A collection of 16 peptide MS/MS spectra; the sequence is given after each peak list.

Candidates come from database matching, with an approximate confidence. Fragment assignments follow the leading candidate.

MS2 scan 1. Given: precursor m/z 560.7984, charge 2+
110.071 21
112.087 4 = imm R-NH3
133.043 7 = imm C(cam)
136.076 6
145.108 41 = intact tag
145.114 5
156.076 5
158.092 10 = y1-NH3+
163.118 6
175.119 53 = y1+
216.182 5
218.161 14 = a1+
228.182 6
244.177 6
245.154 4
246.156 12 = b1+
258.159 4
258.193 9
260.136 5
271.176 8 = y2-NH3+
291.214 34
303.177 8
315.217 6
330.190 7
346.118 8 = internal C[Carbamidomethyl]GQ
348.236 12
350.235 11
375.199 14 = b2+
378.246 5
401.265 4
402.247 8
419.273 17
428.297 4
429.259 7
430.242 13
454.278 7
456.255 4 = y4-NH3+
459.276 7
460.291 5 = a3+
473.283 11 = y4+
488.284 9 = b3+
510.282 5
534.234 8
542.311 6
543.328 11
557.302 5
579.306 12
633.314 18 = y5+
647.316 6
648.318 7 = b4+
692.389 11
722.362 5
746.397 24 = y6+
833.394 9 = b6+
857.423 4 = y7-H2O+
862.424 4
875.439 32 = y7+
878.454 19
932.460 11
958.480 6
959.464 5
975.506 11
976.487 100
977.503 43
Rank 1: [iTRAQ4plex]-TELC[Carbamidomethyl]GQIR (very strong)
Cleavages seen: 6 of 7; Neutral mass: 1119.582 Da

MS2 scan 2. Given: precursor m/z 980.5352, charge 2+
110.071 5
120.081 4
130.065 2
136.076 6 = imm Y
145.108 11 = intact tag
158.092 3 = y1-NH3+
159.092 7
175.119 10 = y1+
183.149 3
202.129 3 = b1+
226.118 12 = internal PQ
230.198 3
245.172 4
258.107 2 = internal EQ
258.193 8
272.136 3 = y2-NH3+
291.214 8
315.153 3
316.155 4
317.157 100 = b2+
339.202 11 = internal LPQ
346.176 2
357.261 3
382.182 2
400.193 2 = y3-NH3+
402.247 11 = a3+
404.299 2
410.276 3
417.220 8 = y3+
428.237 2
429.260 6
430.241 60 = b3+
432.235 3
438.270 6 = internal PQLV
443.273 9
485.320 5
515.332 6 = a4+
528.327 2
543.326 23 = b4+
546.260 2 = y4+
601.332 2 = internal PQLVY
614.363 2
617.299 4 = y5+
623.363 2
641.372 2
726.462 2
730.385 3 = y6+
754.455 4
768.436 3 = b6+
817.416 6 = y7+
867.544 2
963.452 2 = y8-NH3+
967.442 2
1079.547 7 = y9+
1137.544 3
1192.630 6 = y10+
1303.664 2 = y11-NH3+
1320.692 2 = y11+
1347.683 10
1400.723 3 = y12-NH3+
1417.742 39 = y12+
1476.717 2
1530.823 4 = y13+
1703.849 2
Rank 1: [iTRAQ4plex]-GDILPQLVYSLAEQNR (very strong)
Cleavages seen: 13 of 15; Neutral mass: 1959.056 Da

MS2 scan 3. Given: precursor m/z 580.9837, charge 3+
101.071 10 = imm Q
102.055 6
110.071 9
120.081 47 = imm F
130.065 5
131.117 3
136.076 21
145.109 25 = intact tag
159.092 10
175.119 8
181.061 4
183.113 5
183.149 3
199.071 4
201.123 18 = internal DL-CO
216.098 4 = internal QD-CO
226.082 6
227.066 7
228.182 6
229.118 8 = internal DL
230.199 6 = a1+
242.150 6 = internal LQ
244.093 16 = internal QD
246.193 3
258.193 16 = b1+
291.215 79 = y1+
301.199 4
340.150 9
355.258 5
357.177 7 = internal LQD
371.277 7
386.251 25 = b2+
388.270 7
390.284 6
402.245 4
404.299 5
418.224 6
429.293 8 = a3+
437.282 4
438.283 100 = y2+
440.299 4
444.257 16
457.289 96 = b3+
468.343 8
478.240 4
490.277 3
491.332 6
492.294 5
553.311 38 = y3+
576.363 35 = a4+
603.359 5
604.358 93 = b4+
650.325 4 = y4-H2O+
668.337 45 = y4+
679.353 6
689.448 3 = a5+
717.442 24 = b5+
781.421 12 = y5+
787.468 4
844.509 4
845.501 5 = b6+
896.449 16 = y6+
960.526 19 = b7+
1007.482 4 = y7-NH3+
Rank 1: [iTRAQ4plex]-LQAFLQDLDDFK[iTRAQ4plex] (very strong)
Cleavages seen: 11 of 11; Neutral mass: 1739.929 Da

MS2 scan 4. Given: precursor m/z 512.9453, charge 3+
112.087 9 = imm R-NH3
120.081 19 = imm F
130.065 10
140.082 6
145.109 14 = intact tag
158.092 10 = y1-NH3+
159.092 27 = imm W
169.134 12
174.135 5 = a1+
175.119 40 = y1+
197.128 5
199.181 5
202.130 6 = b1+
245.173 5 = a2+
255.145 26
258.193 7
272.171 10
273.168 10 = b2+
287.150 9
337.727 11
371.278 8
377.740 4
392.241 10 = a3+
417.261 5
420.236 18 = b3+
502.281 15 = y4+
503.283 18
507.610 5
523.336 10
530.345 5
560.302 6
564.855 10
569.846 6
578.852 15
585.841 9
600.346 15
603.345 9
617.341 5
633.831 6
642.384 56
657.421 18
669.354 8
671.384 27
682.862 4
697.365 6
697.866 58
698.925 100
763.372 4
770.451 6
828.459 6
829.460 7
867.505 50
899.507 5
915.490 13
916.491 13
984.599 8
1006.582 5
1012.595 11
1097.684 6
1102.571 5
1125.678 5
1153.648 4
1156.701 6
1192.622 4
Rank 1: [iTRAQ4plex]-GAFWSSVRPVMR (strong)
Cleavages seen: 5 of 11; Neutral mass: 1535.814 Da

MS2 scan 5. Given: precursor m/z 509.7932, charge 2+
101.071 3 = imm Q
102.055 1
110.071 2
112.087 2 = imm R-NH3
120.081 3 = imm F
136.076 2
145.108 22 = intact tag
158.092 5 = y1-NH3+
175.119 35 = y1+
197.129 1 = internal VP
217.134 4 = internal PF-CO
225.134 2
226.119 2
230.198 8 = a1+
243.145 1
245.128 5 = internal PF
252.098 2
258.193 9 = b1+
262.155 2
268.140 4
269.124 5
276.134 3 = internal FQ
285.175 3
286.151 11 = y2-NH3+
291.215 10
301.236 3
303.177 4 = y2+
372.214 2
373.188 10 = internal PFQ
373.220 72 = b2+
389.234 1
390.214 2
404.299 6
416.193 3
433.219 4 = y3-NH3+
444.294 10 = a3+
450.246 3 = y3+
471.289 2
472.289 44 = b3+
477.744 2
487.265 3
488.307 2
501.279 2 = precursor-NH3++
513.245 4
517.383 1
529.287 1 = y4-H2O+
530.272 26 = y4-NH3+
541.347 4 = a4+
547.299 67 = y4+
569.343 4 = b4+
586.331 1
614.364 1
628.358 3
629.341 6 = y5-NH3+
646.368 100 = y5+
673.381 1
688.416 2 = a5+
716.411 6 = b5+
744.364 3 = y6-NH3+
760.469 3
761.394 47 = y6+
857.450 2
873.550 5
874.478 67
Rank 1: [iTRAQ4plex]-LDVPFQR (very strong)
Cleavages seen: 6 of 6; Neutral mass: 1017.572 Da

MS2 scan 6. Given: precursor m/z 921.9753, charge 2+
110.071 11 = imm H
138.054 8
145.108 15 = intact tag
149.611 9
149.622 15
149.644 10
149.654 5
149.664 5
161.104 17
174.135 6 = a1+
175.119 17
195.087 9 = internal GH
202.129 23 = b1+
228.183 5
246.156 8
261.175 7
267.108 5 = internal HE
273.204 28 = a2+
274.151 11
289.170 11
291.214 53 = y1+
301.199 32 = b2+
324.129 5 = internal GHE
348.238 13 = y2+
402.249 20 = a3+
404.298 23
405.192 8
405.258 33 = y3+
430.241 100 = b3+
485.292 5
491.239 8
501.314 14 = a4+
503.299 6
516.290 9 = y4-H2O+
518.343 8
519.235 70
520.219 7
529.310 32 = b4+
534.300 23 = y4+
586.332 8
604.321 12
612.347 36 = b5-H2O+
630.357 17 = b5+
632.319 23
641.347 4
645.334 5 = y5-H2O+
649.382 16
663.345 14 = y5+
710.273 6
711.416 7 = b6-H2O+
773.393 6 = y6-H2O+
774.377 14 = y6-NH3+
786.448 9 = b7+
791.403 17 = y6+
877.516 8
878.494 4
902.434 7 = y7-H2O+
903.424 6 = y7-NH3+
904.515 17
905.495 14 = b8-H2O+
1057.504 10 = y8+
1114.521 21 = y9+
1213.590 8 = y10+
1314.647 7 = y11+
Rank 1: [iTRAQ4plex]-GVEVTVGHEQEEGGK[iTRAQ4plex] (very strong)
Cleavages seen: 13 of 14; Neutral mass: 1841.936 Da

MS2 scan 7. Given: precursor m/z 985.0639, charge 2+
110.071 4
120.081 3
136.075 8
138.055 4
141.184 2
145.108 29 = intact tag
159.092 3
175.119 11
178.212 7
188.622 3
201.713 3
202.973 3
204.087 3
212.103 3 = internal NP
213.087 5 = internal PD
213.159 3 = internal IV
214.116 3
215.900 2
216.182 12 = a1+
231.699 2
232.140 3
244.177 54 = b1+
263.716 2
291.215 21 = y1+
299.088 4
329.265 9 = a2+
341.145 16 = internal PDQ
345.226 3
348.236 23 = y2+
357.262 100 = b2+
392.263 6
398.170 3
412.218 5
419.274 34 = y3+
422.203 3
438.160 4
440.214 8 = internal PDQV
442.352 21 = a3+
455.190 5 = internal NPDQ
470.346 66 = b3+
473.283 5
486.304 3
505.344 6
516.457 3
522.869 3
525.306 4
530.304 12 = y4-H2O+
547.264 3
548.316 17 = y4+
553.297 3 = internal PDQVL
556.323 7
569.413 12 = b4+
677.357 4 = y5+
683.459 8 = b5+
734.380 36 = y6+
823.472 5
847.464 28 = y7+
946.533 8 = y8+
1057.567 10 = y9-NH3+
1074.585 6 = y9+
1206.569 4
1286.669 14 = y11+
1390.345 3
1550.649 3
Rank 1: [iTRAQ4plex]-VIIVNPDQVLGEEAGK[iTRAQ4plex] (very strong)
Cleavages seen: 14 of 15; Neutral mass: 1968.113 Da

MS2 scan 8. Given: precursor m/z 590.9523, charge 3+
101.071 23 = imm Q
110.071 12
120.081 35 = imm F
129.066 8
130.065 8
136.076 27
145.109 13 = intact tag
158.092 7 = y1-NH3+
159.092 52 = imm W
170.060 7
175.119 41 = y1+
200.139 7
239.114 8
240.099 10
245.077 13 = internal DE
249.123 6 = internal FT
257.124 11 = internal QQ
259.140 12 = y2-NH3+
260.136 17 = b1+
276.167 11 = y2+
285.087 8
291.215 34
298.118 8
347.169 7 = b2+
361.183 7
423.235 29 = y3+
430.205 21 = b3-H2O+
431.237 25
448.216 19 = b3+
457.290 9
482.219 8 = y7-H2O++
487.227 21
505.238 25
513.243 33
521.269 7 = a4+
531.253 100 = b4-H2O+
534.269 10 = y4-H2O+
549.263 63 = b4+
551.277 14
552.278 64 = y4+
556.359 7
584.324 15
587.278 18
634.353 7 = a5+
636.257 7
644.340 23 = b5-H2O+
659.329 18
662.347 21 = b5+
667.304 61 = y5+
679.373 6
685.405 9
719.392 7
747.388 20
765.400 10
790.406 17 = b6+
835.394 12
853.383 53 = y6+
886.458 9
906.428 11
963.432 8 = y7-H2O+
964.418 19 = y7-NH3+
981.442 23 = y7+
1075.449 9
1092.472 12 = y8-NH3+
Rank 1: [iTRAQ4plex]-DSTTLQQWDEFTR (very strong)
Cleavages seen: 12 of 12; Neutral mass: 1769.835 Da

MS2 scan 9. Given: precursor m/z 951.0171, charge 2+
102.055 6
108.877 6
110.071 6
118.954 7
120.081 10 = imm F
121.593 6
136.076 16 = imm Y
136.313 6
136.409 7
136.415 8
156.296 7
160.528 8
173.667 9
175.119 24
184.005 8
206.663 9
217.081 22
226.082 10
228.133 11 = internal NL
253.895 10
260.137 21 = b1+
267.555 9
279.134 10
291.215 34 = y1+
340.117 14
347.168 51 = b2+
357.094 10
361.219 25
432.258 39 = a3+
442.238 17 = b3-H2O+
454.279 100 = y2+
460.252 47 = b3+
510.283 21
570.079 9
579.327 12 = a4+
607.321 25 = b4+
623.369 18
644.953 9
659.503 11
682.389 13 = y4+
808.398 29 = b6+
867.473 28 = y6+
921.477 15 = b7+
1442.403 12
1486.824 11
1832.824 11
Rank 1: [iTRAQ4plex]-DSIFSNLIGQLDYK[iTRAQ4plex] (very strong)
Cleavages seen: 10 of 13; Neutral mass: 1900.020 Da

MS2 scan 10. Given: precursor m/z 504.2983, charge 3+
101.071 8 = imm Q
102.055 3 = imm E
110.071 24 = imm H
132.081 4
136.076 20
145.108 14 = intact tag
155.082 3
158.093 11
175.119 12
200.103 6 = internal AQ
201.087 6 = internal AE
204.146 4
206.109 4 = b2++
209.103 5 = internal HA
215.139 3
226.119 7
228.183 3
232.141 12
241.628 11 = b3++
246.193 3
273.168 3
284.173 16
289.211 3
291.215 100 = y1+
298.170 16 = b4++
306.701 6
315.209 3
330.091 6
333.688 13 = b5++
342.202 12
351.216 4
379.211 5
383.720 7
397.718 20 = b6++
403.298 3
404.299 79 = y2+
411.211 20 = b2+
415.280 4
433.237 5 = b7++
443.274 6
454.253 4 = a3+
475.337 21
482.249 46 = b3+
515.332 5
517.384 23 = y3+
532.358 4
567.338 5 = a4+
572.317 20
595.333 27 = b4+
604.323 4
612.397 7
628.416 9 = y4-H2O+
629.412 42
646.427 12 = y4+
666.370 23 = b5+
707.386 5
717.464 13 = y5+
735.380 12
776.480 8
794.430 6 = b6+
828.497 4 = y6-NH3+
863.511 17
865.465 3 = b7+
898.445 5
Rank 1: [iTRAQ4plex]-EHALAQAELLK[iTRAQ4plex] (very strong)
Cleavages seen: 9 of 10; Neutral mass: 1509.873 Da

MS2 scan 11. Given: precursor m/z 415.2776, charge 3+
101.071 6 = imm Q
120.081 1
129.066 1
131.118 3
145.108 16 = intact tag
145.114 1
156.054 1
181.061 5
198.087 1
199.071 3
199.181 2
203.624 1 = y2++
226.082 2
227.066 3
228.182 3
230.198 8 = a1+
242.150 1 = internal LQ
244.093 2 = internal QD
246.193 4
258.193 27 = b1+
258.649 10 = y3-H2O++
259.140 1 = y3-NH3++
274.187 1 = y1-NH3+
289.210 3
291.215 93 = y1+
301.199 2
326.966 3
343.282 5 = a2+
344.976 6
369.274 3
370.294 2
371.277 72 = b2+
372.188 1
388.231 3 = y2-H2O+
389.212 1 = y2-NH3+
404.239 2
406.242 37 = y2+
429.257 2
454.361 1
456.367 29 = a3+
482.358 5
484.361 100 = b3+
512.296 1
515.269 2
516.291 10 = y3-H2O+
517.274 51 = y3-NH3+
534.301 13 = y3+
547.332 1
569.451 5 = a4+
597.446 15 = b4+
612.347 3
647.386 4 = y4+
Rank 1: [iTRAQ4plex]-LLLLLQDK[iTRAQ4plex] (very strong)
Cleavages seen: 7 of 7; Neutral mass: 1242.811 Da

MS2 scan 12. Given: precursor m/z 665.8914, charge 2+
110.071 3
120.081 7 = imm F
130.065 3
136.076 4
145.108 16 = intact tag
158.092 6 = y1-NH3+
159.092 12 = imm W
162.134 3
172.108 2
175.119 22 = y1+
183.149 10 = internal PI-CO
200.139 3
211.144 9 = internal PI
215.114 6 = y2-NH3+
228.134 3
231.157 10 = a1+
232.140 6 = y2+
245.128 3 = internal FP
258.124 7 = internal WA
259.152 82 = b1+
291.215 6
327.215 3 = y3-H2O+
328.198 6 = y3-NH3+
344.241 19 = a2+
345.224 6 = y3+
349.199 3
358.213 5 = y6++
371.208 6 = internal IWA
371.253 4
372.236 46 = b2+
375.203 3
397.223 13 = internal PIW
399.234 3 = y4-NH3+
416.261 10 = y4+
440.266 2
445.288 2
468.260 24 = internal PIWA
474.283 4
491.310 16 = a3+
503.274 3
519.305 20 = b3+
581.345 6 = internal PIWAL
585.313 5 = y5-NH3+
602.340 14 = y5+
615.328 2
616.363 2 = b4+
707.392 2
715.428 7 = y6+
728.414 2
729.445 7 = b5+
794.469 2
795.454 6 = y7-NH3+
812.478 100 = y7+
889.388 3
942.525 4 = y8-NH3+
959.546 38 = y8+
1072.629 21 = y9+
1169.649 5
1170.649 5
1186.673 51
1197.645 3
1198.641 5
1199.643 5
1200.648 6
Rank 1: [iTRAQ4plex]-NIFPIWALGR (very strong)
Cleavages seen: 9 of 9; Neutral mass: 1329.768 Da

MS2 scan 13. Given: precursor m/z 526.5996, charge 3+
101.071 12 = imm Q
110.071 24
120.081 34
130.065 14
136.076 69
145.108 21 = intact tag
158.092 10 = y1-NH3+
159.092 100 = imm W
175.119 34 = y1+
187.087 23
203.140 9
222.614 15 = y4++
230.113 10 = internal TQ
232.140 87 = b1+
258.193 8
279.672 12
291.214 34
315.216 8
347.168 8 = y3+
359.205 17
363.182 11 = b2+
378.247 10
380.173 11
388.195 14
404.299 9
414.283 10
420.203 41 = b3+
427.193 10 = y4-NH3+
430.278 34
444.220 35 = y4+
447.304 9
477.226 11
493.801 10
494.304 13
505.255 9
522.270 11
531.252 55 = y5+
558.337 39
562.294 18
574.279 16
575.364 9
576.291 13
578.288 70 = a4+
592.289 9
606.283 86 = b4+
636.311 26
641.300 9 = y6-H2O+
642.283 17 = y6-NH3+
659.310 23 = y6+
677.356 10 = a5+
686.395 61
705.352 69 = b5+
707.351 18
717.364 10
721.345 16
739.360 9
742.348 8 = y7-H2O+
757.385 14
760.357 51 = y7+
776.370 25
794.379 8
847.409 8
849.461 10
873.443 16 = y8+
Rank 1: [iTRAQ4plex]-SMGWVLTQSPDGR (very strong)
Cleavages seen: 11 of 12; Neutral mass: 1576.777 Da

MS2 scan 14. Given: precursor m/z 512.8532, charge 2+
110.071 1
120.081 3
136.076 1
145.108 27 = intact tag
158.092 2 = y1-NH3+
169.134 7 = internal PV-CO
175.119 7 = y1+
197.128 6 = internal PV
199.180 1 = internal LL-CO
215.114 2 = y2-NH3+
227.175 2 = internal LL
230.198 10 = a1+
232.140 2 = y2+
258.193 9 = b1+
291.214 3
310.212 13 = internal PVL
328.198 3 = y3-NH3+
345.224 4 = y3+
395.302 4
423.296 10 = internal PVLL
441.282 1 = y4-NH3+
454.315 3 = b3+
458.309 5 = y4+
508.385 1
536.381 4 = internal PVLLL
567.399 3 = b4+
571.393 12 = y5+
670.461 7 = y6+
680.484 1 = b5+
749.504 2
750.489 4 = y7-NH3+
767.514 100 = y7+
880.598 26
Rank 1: [iTRAQ4plex]-LPVLLLGR (very strong)
Cleavages seen: 7 of 7; Neutral mass: 1023.692 Da

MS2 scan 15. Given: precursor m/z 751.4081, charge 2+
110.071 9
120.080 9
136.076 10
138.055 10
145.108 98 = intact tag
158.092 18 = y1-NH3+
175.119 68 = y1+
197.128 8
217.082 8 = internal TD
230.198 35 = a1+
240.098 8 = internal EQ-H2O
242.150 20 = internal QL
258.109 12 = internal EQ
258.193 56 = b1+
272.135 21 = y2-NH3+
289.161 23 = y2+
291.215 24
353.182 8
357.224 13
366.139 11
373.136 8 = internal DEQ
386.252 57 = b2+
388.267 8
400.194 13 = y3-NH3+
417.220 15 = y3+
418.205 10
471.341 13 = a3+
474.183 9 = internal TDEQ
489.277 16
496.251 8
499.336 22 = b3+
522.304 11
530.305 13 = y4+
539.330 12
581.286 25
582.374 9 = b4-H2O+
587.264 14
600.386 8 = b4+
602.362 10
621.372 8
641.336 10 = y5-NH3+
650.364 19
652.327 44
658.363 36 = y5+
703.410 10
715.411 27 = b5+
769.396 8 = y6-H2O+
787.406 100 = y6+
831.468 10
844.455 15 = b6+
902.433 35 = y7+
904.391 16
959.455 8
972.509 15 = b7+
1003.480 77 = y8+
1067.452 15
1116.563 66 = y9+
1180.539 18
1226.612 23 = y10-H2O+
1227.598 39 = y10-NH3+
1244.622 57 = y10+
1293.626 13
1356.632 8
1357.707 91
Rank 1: [iTRAQ4plex]-LQLTDEQLQNR (very strong)
Cleavages seen: 10 of 10; Neutral mass: 1500.802 Da

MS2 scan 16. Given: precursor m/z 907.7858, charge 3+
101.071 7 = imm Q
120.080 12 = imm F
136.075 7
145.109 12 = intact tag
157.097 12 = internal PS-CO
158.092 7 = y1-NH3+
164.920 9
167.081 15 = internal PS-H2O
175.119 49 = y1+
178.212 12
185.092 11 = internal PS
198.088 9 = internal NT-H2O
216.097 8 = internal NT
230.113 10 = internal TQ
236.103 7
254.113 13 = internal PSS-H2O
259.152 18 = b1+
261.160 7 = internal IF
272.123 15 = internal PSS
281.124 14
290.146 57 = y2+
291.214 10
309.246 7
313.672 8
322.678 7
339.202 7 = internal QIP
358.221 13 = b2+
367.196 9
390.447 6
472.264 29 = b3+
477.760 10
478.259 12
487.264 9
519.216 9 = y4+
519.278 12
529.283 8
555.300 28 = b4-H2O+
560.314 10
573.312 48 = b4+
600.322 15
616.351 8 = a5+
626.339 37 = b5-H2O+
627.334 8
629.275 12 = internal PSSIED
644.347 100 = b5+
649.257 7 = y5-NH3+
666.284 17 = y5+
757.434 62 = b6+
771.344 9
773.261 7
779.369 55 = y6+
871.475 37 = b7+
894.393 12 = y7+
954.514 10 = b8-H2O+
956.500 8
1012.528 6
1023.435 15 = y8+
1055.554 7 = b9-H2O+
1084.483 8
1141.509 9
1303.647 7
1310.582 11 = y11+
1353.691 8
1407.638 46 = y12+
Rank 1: [iTRAQ4plex]-NVNTALNTTQIPSSIEDIFNDDR (very strong)
Cleavages seen: 16 of 22; Neutral mass: 2720.336 Da

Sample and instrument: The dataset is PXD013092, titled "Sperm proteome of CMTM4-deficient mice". Species: Mus musculus. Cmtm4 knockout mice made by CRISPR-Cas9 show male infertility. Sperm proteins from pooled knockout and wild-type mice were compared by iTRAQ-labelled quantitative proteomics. The protease used was trypsin. What were the spectra measured on? Q Exactive.